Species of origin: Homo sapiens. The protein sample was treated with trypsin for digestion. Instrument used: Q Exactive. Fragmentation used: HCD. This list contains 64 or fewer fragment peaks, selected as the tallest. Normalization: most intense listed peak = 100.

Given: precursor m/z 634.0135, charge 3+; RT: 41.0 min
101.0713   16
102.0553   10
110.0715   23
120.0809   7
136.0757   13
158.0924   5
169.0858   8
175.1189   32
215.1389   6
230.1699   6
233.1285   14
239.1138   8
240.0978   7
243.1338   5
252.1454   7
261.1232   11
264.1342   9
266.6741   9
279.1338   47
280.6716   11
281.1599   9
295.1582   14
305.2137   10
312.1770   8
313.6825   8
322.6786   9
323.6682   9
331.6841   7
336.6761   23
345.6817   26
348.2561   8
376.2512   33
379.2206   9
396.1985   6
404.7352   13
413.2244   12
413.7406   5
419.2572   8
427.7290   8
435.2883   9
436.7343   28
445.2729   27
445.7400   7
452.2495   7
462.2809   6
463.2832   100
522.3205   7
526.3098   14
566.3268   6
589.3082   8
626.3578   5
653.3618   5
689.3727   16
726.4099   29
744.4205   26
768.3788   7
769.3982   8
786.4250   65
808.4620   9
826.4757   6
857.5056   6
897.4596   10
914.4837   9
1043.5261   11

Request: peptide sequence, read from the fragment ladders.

For precursor m/z 634.0135 and charge 3+: neutral mass 1899.019 Da.

y fragments, read from the C-terminus, starting with one water and one proton (19.018):
y1 175.1189: +156.1011 = R
y2 312.1770: +137.0581 = H
y3 413.2244: +101.0474 = T
y4 526.3098: +113.0854 = L/I
y5 689.3727: +163.0629 = Y
y6 786.4250: +97.0523 = P
y7 914.4837: +128.0587 = Q
y8 1043.5261: +129.0424 = E
What remains between the final y ion and the whole peptide (MH+)? 856.50 = a gap of unknown composition

We read the b series from the N-terminus, starting from a proton (1.007):
b1 376.2512: +375.2439 = A with the terminal +304.21
b2 463.2832: +87.0320 = S
b ion 744.4205: +281.1373 = a gap of unknown composition
b ion 857.5056: +113.0851 = L/I

From these steps alone: (tmtpro)-AS<gap 281.1373>LEQPYLTHR. L is written for L/I.

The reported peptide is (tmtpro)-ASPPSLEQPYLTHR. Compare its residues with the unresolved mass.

- PPS: calculated 281.138, observed 281.1373
Peptide mass: 1899.018 Da (calculated).

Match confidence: very high
Marked peaks:
immonium Q: 101.07
immonium E: 102.06
immonium H: 110.07
immonium Y: 136.08
y1-NH3: 158.09
y1: 175.12
internal LT: 215.14
internal PY-CO: 233.13
internal TH: 239.11
internal LE: 243.13
internal PY: 261.12
cleaved tag: 305.21
y2: 312.18
y5-NH3^2: 336.68
a1: 348.26
b1: 376.25
y3-NH3: 396.20
y3: 413.22
a2: 435.29
b2-H2O: 445.27
b2: 463.28
y4: 526.31
y5: 689.37
b5-H2O: 726.41
b5: 744.42
y6-NH3: 769.40
y6: 786.43
b6: 857.51
y7-NH3: 897.46
y7: 914.48
y8: 1043.53